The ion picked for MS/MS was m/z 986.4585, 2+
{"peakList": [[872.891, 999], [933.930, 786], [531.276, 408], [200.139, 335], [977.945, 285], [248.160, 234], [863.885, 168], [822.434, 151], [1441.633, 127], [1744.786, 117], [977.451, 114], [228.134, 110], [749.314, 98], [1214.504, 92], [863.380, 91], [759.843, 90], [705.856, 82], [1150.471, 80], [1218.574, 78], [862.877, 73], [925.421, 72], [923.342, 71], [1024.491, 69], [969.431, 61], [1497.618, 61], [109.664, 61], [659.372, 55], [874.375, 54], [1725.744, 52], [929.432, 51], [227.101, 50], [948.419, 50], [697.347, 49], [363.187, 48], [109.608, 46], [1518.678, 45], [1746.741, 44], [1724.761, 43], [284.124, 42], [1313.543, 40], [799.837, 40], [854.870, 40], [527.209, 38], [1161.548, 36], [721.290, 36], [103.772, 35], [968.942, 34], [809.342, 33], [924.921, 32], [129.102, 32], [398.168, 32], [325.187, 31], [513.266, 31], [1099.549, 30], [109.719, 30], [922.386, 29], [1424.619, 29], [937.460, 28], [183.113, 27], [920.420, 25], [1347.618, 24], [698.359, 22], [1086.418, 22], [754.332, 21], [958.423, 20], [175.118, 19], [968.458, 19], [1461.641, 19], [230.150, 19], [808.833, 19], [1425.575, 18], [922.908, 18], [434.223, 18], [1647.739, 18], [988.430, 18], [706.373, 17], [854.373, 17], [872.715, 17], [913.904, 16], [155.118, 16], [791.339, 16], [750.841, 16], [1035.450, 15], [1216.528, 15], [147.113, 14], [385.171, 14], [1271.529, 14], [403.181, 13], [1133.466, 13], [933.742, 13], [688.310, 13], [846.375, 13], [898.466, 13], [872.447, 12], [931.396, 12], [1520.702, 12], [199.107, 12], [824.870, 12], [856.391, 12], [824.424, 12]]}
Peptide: NLPEGNEGHSDYKPADTK
Confidence: 0.99
PTMs: none
Molecular formula: C83H126N24O32
Calculated monoisotopic mass: 1970.8970 Da
Mass error: +2.8 ppm
Bonds covered: 16 of 17
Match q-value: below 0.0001
Neutral mass: 1970.902 Da
Interpreted peaks:
147.11 y1
248.16 y2
363.19 y3
434.22 y4
531.28 y5
659.37 y6
822.43 y7
937.46 y8
1024.49 y9
1161.55 y10
1218.57 y11
1347.62 y12
1518.68 y14
759.84 y14^2
1647.74 y15
1744.79 y16
872.89 y16^2
929.43 y17^2
228.13 b2
325.19 b3
754.33 b7
948.42 b9
1035.45 b10
1150.47 b11
1313.54 b12
1441.63 b13
1724.76 b16
862.88 b16^2
129.10 y1-H2O
230.15 y2-H2O
513.27 y5-H2O
750.84 y14-H2O^2
863.89 y16-H2O^2
931.40 b9-NH3
1424.62 b13-NH3
854.37 b16-NH3^2
200.14 a2
920.42 a9
977.45 parent-H2O^2
977.95 parent-NH3^2
199.11 int. PE-CO
227.10 int. PE
284.12 int. PEG
385.17 int. PADT
398.17 int. PEGN
527.21 int. PEGNE
863.38 b16^2 isotope

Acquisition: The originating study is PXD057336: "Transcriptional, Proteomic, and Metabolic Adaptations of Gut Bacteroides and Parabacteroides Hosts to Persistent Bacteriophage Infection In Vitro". The peptides come from proteins digested with trypsin. Instrument = Orbitrap Exploris 480; fragmentation = HCD.